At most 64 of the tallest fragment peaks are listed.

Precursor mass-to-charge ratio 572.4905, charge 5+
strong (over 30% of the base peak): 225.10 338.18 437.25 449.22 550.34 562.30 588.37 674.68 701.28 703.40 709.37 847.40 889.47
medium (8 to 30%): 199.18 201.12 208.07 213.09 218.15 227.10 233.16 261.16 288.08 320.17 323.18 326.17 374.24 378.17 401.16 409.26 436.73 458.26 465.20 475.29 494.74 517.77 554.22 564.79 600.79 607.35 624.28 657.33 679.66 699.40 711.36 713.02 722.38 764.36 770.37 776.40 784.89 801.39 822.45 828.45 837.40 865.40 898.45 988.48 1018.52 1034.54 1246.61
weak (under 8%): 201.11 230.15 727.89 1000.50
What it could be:
#1 SHIVLGDDPEVQHGKPDPDIFLAC[Carbamidomethyl]AK | firm
Mods: carbamidomethylation on C24
Calculated mass: 2857.4069 Da
Precursor mass error: +3.2 ppm
Source protein: Pseudouridine-5'-phosphatase (PUDP, Q08623)
Species: Homo sapiens
Observed mass: 2857.416 Da
Residues the ladder does not order: S1-H2, P9-E10, V11-Q12, H13-K15, P16-D17, P18-D19, A25-K26
Identified fragments:
201.12,y2-NH3
213.09,int(DP)
218.15,y2
225.10,b2
227.10,int(PE)
233.16,int(IF-CO)
261.16,int(IF)
288.08,int(GDD)
320.17,b3-H2O
323.18,int(HGK)
326.17,int(PEV)
338.18,b3
378.17,y3
401.16,int(LGDD)
409.26,a4
437.25,b4
449.22,y4
517.77,y9(2+)
550.34,b5
562.30,y5
607.35,b6
674.68,y18(3+)
679.66,b19(3+)
709.37,y6
713.02,y19(3+)
722.38,b7
770.37,y21(3+)
784.89,y14(2+)
822.45,y7
837.40,b8
898.45,y16(2+)
1034.54,y9
1246.61,y11

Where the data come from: Sample origin: Homo sapiens. Sample conditions: material: peripheral blood mononuclear cell nuclear extract; treatment: none (nuclear proteome); extract: nuclear extract, FASP digest; method: label-free, SAX fractionation; fraction: SAX pH 4. Fragmentation: HCD.